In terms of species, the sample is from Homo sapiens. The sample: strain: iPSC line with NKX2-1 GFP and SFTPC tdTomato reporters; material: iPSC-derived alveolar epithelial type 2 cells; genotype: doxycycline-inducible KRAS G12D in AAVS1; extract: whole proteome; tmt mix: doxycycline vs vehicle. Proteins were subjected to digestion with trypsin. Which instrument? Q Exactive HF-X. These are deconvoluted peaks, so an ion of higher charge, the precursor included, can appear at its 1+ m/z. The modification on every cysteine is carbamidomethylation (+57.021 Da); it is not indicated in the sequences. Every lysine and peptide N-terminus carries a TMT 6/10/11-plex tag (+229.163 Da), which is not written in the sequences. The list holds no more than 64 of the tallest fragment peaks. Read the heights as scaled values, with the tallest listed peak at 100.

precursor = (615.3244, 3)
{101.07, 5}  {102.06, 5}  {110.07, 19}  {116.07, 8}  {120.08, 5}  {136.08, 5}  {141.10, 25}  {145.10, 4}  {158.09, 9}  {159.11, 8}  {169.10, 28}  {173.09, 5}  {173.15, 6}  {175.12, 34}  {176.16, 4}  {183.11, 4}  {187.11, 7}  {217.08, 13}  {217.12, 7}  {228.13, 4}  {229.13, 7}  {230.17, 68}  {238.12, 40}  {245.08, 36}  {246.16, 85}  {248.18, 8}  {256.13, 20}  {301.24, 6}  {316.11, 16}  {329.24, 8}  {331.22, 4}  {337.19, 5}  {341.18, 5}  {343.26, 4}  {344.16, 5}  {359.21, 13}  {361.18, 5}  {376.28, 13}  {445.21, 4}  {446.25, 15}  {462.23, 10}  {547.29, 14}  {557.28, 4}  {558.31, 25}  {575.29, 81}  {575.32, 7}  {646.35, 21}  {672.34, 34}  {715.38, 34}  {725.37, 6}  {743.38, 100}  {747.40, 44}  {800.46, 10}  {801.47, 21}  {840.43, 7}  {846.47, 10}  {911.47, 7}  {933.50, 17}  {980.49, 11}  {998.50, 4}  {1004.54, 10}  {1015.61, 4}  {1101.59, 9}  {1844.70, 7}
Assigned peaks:
ion	m/z
y1+ +R	175.12
y2+ +A	246.16
y3+ +D	361.18
y4+ +T	462.23
y5+ +L	575.32
y6+ +A	646.35
y7+ +T	747.40
y8+ +V	846.47
y9+ +S	933.50
y10+ +A	1004.54
y11+ +P	1101.59
b1+ +E	359.21
b2+ +S	446.25
b3+ +E	575.29
b4+ +P	672.34
b5+ +A	743.38
b6+ +P	840.43
b7+ +A	911.47
b8+ +S	998.50
y1-NH3+	158.09
y2-NH3+	229.13
y3-NH3+	344.16
y4-NH3+	445.21
b3-H2O+	557.28
b5-H2O+	725.37
b8-H2O+	980.49
a1+	331.22
a3+	547.29
a5+	715.38
int. PA-CO	141.10
int. TA-CO	145.10
int. SV-CO	159.11
int. PA	169.10
int. TA	173.09
int. SV	187.11
int. SE	217.08
int. PAS-H2O	238.12
int. PAS	256.13
int. PAPA	337.19
imm. E	102.06
whole tag	230.17
Match: ESEPAPASVTALTDAR (prob. 99%)
PTMs: only the fixed ones
Molecular formula: C75[13C]4H131N20[15N]O29
Calculated mass: 1842.9526 Da
Precursor error: -0.7 ppm
Intensity explained: 79%
Source protein: Heat shock factor protein 1 (HSF1, Q00613)
Location: 337-352
Measured neutral mass: 1842.951 Da